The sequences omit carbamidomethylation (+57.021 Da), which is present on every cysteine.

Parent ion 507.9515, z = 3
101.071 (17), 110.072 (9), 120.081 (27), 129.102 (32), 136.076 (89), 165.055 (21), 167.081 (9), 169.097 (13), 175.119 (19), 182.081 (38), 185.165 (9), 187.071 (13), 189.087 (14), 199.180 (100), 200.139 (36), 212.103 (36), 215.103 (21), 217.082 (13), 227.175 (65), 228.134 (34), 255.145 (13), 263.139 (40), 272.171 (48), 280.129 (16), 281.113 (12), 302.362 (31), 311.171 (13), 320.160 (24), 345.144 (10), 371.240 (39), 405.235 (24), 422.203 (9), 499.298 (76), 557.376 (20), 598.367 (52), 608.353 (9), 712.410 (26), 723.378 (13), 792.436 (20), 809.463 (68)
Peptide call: ILVDASNPNVQVPR
Chance of being right: 99%
PTMs: none
Molecular formula: C66H112N20O21
Monoisotopic mass: 1520.8311 Da
Cleavages seen: 8 of 13
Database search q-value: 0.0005
Precursor neutral mass: 1520.833 Da
Specificity: one end was not made by the enzyme
Order not shown by the fragments: V3-N7
Ion assignments: 199.180: a2, 499.298: y4, 809.463: y7, 227.175: b2, 598.367: y5, 272.171: y2, 371.240: y3, 212.103: int. NP, 200.139: int. VQ-CO, 228.134: int. VQ, 712.410: y6, 405.235: y7 2+, 215.103: int. VD, 175.119: y1, 101.071: immonium Q, 255.145: y2-NH3, 311.171: int. PNV, 187.071: int. DA

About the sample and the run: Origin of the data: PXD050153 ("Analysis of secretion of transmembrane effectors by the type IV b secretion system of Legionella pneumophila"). Biological source: Legionella pneumophila. The proteins had been digested by trypsin. The fragmentation method was HCD, and the measurements were made on Q Exactive.